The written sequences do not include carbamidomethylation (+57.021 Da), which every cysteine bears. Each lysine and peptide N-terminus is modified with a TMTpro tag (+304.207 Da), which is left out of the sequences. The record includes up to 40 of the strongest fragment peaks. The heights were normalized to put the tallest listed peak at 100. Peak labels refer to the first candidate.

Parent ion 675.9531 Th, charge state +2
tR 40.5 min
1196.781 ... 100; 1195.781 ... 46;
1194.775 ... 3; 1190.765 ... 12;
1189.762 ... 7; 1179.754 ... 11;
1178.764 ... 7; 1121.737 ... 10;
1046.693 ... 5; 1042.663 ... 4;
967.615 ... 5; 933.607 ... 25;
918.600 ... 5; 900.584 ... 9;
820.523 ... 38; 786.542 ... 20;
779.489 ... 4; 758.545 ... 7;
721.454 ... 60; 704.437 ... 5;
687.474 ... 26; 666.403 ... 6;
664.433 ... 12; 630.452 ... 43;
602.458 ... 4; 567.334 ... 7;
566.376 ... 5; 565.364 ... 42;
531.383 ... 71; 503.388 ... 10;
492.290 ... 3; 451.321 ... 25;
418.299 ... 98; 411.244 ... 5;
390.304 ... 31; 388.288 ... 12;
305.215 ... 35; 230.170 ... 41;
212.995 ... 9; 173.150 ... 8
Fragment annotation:
ion	m/z
y1	451.321
y2	565.364
y3	664.433
y4	721.454
y5	820.523
y6	933.607
b1	418.299
b2	531.383
b3	630.452
b4	687.474
b5	786.542
b6	900.584
a1	390.304
a2	503.388
a3	602.458
a5	758.545
intact tag	305.215
Rank 1: LIVGVNK
Probability: 0.90
Alternatives: ILVGVNK, 0.10
The I/L forms fit the peaks equally well.
Modified residues: only the fixed ones; Calculated mass: 1349.8892 Da; Error: +1.8 ppm; Share of listed intensity explained: 63%; Observed mass: 1349.892 Da; Termini: one end was not made by the enzyme

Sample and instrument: Taxon: Homo sapiens. Protein digestion was performed with trypsin. Precursors were fragmented using HCD; instrument: Q Exactive HF.